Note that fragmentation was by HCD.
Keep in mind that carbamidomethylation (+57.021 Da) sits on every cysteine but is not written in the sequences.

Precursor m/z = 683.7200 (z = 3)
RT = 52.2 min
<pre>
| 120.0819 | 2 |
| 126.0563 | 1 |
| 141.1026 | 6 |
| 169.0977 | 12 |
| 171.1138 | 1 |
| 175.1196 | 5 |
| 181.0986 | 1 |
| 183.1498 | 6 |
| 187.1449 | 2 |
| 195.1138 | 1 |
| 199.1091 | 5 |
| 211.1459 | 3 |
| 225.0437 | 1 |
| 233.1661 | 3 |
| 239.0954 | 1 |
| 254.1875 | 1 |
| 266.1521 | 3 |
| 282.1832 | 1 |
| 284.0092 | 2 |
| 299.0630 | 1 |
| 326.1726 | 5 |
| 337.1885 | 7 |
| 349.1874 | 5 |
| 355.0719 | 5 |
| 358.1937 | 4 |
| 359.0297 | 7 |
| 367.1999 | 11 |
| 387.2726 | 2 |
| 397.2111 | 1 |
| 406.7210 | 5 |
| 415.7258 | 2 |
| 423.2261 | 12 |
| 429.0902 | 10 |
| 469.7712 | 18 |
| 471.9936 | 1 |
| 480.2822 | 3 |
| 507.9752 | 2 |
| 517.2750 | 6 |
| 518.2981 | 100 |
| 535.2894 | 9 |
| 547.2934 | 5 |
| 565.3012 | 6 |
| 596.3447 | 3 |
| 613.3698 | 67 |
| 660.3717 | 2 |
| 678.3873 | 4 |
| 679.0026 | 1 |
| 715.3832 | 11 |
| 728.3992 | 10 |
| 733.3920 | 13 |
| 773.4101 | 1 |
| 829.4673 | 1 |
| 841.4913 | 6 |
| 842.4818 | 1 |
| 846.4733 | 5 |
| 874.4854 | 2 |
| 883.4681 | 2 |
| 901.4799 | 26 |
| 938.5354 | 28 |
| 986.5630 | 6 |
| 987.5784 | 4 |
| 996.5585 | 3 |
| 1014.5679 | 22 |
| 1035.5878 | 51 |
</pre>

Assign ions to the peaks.
y1 at 175.12 | y3 at 387.27 | y5 at 613.37 | y6 at 728.40 | y8 at 938.54 | y8^2 at 469.77 | y9 at 1035.59 | y9^2 at 518.30 | b2 at 169.10 | b3 at 266.15 | b4 at 337.19 | b6 at 535.29 | b8 at 733.39 | b10 at 901.48 | b11 at 1014.57 | y5-NH3 at 596.34 | b6-H2O at 517.28 | b8-H2O at 715.38 | b10-H2O at 883.47 | b11-H2O at 996.56 | a2 at 141.10 | PT-CO internal at 171.11 | PT-H2O internal at 181.10 | IP-CO internal at 183.15 | PP internal at 195.11 | PT internal at 199.11 | IP internal at 211.15 | PAI internal at 282.18 | PID internal at 326.17 | PAPT internal at 367.20 | PTPT internal at 397.21 | PPID internal at 423.23 | PTPAI internal at 480.28 | PAPTPT internal at 565.30

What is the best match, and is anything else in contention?
PAPAPTPTPAIPPIDPEVLR
P(correct): 0.99
Next best: none close

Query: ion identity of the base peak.
The ion y9^2 accounts for m/z 518.2981: the last 9 residues (PPIDPEVLR), charge 2+.

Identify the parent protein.
BLOC-1-related complex subunit 6 (BORCS6, Q96GS4), residues 243 to 262.

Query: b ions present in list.
b2, b3, b4, b6, b8, b10 and b11.

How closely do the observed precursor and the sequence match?
The deviation from the calculated m/z of 683.7175 is +3.7 ppm.